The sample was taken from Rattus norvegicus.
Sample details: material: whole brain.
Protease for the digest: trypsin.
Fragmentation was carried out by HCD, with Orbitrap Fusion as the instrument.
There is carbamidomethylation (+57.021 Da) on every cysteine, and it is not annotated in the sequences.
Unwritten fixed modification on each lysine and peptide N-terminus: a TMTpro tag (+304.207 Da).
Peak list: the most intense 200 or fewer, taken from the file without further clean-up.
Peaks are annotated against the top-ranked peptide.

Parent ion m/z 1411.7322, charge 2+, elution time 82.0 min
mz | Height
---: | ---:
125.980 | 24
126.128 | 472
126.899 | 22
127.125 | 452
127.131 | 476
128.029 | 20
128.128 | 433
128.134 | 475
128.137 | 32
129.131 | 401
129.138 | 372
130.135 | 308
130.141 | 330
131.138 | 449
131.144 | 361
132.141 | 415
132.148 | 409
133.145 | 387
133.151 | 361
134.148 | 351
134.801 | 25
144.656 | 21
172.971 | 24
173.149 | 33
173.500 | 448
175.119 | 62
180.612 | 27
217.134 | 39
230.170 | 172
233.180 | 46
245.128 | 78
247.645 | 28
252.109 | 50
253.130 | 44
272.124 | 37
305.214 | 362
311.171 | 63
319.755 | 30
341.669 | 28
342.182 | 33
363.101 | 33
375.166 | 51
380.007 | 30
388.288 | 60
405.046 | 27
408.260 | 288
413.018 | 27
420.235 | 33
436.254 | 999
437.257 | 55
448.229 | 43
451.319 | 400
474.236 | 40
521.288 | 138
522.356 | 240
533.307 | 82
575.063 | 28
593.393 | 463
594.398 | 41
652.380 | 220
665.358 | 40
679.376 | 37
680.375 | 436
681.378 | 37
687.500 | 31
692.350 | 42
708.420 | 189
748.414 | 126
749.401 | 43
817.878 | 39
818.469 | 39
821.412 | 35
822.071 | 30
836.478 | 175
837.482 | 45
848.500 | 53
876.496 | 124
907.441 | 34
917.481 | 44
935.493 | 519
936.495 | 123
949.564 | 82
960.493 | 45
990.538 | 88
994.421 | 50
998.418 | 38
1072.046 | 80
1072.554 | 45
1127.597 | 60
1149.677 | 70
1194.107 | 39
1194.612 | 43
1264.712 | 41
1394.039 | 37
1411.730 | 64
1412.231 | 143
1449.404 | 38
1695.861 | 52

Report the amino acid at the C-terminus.
Lysine, symbol K.

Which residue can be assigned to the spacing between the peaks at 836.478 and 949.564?
The two peaks differ by 113.086; this matches leucine or isoleucine (L/I), residue mass 113.084.

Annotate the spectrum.
451.319 -> y1, 522.356 -> y2, 593.393 -> y3, 708.420 -> y4, 836.478 -> y5, 949.564 -> y6, 1149.677 -> y8, 1264.712 -> y9, 1695.861 -> y14, 1072.046 -> y18^2, 1194.107 -> y20^2, 436.254 -> b1, 533.307 -> b2, 680.375 -> b3, 876.496 -> b5, 990.538 -> b6, 1127.597 -> b7, 818.469 -> y5-H2O, 408.260 -> a1, 652.380 -> a3, 848.500 -> a5, 1411.730 -> precursor^2, 217.134 -> internal PF-CO, 245.128 -> internal PF, 252.109 -> internal NH, 311.171 -> internal PVN, 342.182 -> internal PFP, 448.229 -> internal PVNH, 692.350 -> internal PFPVNH, 305.214 -> intact tag, 126.128 -> reporter, 127.125 -> reporter, 127.131 -> reporter, 128.128 -> reporter, 128.134 -> reporter, 128.137 -> reporter, 129.131 -> reporter, 129.138 -> reporter, 130.135 -> reporter, 130.141 -> reporter, 131.138 -> reporter, 131.144 -> reporter, 132.141 -> reporter, 132.148 -> reporter, 133.145 -> reporter, 133.151 -> reporter, 134.148 -> reporter, 437.257 -> b1 iso1, 594.398 -> y3 iso1, 681.378 -> b3 iso1, 837.482 -> y5 iso1, 1072.554 -> y18^2 iso1, 1194.612 -> y20^2 iso1, 1412.231 -> precursor^2 iso1

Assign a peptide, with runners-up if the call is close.
MPFPVNHGASSEDSLLQDAAK
Match probability: 0.99

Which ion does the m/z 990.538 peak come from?
m/z 990.538 = b6; the first 6 residues (MPFPVN), charge 1+.